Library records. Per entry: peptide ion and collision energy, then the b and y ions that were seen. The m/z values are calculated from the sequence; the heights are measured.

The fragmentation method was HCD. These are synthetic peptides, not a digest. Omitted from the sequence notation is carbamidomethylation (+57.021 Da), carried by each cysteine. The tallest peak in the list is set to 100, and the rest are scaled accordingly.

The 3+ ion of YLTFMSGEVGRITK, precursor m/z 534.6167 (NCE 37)
- 946.532 (100) (y9);
- 1077.572 (51) (y10);
- 859.500 (46) (y8);
- 673.436 (33) (y6);
- 574.367 (27) (y5);
- 277.155 (23) (b2);
- 473.769 (22) (y9(2+));
- 539.290 (20) (y10(2+));
- 147.113 (13) (y1);
- 802.478 (13) (y7);
- 612.824 (12) (y11(2+));
- 663.348 (9) (y12(2+));
- 248.160 (8) (y2);
- 430.253 (7) (y8(2+));
- 378.202 (4) (b3);
- 337.221 (2) (y6(2+));
- 517.346 (2) (y4);
- 1224.641 (2) (y11);
- 361.245 (1) (y3)

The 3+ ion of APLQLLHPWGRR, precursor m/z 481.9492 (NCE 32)
- 638.375 (100) (y10(2+));
- 581.833 (87) (y9(2+));
- 517.804 (36) (y8(2+));
- 336.190 (32) (y5(2+));
- 686.902 (21) (y11(2+));
- 169.097 (15) (b2);
- 461.262 (13) (y7(2+));
- 175.119 (12) (y1);
- 671.374 (10) (y5);
- 404.720 (8) (y6(2+));
- 574.321 (4) (y4);
- 410.240 (3) (b4);
- 282.181 (2) (b3);
- 388.242 (2) (y3);
- 523.324 (1) (b5);
- 808.432 (1) (y6)

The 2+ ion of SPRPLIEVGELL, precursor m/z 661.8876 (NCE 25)
- 1078.589 (100) (b10);
- 539.798 (88) (b10(2+));
- 596.340 (47) (b11(2+));
- 245.186 (40) (y2);
- 892.525 (30) (b8);
- 793.457 (28) (b7);
- 475.277 (19) (b9(2+));
- 664.414 (17) (b6);
- 949.547 (15) (b9);
- 446.766 (9) (b8(2+));
- 1191.673 (8) (b11);
- 341.193 (6) (b3);
- 530.318 (6) (y5);
- 431.250 (5) (y4);
- 132.102 (4) (y1);
- 397.232 (4) (b7(2+));
- 659.361 (4) (y6);
- 551.330 (3) (b5);
- 374.229 (2) (y3);
- 982.582 (2) (y9)

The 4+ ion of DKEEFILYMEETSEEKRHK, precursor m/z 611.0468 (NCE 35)
- 147.113 (100) (y1);
- 702.333 (77) (y11(2+));
- 783.865 (58) (y12(2+));
- 636.813 (57) (y10(2+));
- 649.283 (40) (b5);
- 762.367 (40) (b6);
- 572.291 (31) (y9(2+));
- 840.406 (18) (y13(2+));
- 875.451 (17) (b7);
- 507.770 (15) (y8(2+));
- 440.273 (13) (y3);
- 502.214 (13) (b4);
- 244.129 (11) (b2);
- 284.172 (11) (y2);
- 457.246 (10) (y7(2+));
- 568.368 (10) (y4);
- 913.485 (9) (y7);
- 373.172 (8) (b3);
- 1014.533 (7) (y8);
- 598.301 (6) (y14(3+));
- 647.324 (5) (y15(3+));
- 826.453 (4) (y6);
- 1038.514 (4) (b8);
- 1143.575 (4) (y9);
- 468.558 (3) (y11(3+));
- 349.209 (2) (y5(2+));
- 381.687 (2) (b6(2+));
- 413.730 (2) (y6(2+));
- 522.912 (2) (y12(3+));
- 690.338 (2) (y16(3+));
- 438.229 (1) (b7(2+))